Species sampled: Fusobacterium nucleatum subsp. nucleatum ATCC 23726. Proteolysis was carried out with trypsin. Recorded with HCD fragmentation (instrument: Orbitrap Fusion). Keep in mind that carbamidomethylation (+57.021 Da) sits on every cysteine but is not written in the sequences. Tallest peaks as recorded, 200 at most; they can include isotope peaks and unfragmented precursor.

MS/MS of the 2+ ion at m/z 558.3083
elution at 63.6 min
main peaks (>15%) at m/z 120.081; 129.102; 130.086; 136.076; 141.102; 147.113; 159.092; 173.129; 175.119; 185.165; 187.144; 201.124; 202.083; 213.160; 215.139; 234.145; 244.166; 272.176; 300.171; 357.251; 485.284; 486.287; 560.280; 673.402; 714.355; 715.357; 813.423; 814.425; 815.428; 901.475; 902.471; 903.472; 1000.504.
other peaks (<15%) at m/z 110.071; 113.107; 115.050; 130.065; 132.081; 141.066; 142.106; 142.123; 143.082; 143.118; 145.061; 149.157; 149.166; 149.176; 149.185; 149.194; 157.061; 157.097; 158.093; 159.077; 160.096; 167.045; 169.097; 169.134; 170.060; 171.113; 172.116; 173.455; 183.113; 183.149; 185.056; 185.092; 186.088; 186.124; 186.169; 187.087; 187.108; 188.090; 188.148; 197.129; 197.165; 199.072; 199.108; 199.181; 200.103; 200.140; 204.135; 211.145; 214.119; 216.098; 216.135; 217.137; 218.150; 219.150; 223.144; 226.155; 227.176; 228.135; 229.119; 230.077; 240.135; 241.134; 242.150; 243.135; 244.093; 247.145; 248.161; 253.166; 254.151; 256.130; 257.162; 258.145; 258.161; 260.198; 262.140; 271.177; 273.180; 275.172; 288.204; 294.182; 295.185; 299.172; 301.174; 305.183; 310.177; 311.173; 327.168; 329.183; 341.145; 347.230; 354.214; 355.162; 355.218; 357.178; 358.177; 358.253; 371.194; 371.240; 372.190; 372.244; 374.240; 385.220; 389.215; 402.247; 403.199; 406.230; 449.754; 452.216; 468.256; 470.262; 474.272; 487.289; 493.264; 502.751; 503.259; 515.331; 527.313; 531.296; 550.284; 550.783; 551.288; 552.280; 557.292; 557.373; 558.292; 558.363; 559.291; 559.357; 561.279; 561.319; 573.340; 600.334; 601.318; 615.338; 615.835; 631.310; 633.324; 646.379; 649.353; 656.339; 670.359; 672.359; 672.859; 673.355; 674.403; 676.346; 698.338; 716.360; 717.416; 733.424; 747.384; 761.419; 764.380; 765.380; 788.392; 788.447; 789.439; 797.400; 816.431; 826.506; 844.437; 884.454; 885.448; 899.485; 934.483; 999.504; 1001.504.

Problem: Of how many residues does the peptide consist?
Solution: Peptide length = 10 residues.

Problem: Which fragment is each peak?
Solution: [(129.10, "y1-H2O"), (130.09, "y1-NH3"), (147.11, "y1"), (187.14, "a2"), (188.15, "a2 iso1"), (197.13, "b2-H2O"), (215.14, "b2"), (257.16, "y2-H2O"), (258.15, "y2-NH3"), (275.17, "y2"), (372.19, "y3-NH3"), (389.22, "y3"), (503.26, "y4"), (560.28, "y5"), (561.28, "y5 iso1"), (656.34, "y6-NH3"), (788.39, "y7"), (884.45, "y8-NH3"), (901.48, "y8")]

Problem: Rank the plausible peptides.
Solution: TILDIGNNQK
Conf.: 99%
Next best: none in contention
Likely also present: IWVNDNPVR (2+, m/z 556.80): y1 175.12, b2 300.17, y3 371.24, y4 485.28, y6 714.36, y7 813.42, y8 999.50